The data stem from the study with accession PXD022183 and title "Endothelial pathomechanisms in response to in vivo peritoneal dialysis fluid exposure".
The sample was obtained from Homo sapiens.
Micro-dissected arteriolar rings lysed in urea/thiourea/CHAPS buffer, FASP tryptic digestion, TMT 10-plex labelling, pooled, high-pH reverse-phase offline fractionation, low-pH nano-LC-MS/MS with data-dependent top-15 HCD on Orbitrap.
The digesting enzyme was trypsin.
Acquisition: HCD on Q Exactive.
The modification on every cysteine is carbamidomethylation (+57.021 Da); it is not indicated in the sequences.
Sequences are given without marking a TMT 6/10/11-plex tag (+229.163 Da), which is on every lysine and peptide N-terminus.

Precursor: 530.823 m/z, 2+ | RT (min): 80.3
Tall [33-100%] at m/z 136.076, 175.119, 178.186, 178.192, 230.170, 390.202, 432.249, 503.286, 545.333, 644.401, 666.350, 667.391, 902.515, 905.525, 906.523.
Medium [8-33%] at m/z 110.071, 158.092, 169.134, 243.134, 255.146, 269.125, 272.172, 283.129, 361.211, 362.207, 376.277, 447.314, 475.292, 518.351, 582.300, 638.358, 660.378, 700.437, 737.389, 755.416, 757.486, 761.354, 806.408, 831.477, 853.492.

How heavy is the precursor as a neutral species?
In daltons, 1059.631, from (m/z − 1.00728) × 2.

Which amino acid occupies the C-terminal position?
Residue: arginine (R).

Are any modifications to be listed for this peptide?
Negative.

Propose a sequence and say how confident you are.
MALVLER [very high]

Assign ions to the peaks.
{"175.12": "y1", "700.44": "y6", "361.21": "b1", "432.25": "b2", "545.33": "b3", "644.40": "b4", "757.49": "b5", "158.09": "y1-17", "230.17": "tag ion"}

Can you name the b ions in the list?
b1, b2, b3, b4 and b5.

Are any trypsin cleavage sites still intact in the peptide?
It has none.

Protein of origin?
Triokinase/FMN cyclase (TKFC, Q3LXA3), residues 374 to 380.

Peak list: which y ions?
y1 and y6.